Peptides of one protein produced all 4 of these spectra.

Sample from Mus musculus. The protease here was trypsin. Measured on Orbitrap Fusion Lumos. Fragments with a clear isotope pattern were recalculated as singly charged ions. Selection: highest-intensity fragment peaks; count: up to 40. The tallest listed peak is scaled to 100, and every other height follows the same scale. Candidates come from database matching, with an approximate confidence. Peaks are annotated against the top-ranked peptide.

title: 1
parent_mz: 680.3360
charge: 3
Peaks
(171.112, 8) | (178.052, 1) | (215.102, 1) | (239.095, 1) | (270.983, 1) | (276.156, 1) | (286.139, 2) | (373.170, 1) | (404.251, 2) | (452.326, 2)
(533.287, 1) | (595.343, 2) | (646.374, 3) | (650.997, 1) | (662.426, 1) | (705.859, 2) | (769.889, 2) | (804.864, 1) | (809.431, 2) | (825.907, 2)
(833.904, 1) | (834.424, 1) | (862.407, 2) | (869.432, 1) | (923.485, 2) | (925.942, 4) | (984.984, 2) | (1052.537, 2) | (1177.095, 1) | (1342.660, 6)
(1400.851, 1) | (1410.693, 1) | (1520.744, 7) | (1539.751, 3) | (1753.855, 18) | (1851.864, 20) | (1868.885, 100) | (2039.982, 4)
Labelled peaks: y2 +EK = 276.156 | y3 +K = 404.251 | y4 +E = 533.287 | y5 +L = 646.374 | y6 +Y = 809.431 | y7 +N = 923.485 | y8 +E = 1052.537 | y11 +TEK = 1410.693 | y11^2+ = 705.859 | y12^2+ +Q = 769.889 | y13^2+ +Q = 833.904 | y14 +S = 1753.855 | y15 +D = 1868.885 | b2 +AV = 171.112 | b3 +D = 286.139 | b4 +S = 373.170 | y12-H2O = 1520.744 | y15-NH3 = 1851.864 | y15-H2O^2+ = 925.942 | internal VD = 215.102
Sequence: AVDSQQTEKENYLEKEK (prob. 99%)

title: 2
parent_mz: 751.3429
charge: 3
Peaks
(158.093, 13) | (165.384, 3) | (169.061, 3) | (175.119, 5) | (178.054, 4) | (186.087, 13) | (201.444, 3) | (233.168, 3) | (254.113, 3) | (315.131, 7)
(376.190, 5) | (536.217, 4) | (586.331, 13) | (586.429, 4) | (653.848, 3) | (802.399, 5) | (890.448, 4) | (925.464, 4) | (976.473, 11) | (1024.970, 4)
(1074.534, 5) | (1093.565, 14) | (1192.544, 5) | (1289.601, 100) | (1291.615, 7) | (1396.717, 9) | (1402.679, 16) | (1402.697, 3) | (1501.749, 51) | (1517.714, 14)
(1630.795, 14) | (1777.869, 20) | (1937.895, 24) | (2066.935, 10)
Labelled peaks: y1 +R = 175.119 | y5 = 586.331 | y7 +SE = 802.399 | y9 +SS = 976.473 | y11 +SE = 1192.544 | y12 +P = 1289.601 | y13 +L = 1402.679 | y14 +D = 1517.714 | y15 +L = 1630.795 | y16 +F = 1777.869 | y17 +C(+57.02) = 1937.895 | y18 +E = 2066.935 | b2 +NA = 186.087 | b3 +E = 315.131 | y18-H2O^2+ = 1024.970 | b2-NH3 = 169.061 | a2 = 158.093 | internal FLD = 376.190 | internal C(+57.02)FLD = 536.217
Sequence: NAEC(+57.02)FLDLPSESSSEPDAKR (prob. 99%)

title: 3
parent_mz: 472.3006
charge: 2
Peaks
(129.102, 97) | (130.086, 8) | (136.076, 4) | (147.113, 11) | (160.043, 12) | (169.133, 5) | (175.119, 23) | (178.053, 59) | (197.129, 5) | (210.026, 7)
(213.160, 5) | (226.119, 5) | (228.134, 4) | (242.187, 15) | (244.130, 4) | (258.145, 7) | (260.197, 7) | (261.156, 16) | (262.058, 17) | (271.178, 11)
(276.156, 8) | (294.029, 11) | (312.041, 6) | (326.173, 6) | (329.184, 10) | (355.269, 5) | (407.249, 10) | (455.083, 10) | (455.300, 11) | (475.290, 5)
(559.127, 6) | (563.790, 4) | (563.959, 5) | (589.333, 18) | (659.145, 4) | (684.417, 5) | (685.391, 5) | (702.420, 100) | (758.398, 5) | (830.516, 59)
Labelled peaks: y1 +K = 147.113 | y2 +N = 261.156 | y4 +TL = 475.290 | y5 +N = 589.333 | y6 +L = 702.420 | y7 +K = 830.516 | b2 +LK = 242.187 | b3 +L = 355.269 | y1-H2O = 129.102 | y1-NH3 = 130.086 | y2-NH3 = 244.130 | y6-H2O = 684.417 | y6-NH3 = 685.391 | y7-NH3^2+ = 407.249 | internal LN = 228.134 | internal LNT = 329.184
Sequence: LKLNTLNK (prob. 99%)

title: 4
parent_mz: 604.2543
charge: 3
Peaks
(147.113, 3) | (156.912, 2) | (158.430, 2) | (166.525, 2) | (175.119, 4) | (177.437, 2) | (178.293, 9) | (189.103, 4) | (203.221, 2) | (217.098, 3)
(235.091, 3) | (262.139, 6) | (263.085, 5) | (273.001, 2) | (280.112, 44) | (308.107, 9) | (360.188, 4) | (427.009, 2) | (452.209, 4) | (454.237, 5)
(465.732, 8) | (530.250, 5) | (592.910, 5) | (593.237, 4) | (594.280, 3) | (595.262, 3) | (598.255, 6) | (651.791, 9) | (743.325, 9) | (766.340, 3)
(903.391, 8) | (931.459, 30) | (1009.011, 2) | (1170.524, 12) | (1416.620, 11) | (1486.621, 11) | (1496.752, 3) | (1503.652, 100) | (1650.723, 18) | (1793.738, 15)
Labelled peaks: y1 +K = 147.113 | y2 +D = 262.139 | y6 = 766.340 | y7 +H = 903.391 | y7^2+ = 452.209 | y9^2+ +GV = 530.250 | y10^2+ +Q = 594.280 | y11^2+ +D = 651.791 | y12 +N = 1416.620 | y13 +S = 1503.652 | y14 +F = 1650.723 | b2 +C(+57.02)F = 308.107 | y10-NH3 = 1170.524 | y13-NH3 = 1486.621 | y13-H2O^2+ = 743.325 | a2 = 280.112 | precursor-H2O^3+ = 598.255
Sequence: C(+57.02)FSNDQGVHC(+57.02)SEKDK (prob. 99%)

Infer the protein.
Shugoshin 2A (Sgo2a, Q7TSY8).

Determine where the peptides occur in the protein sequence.
LKLNTLNK (95-102), NAECFLDLPSESSSEPDAKR (315-334), CFSNDQGVHCSEKDK (706-720), AVDSQQTEKENYLEKEK (1005-1021).

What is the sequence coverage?
60 of 1164 residues, which is 5%.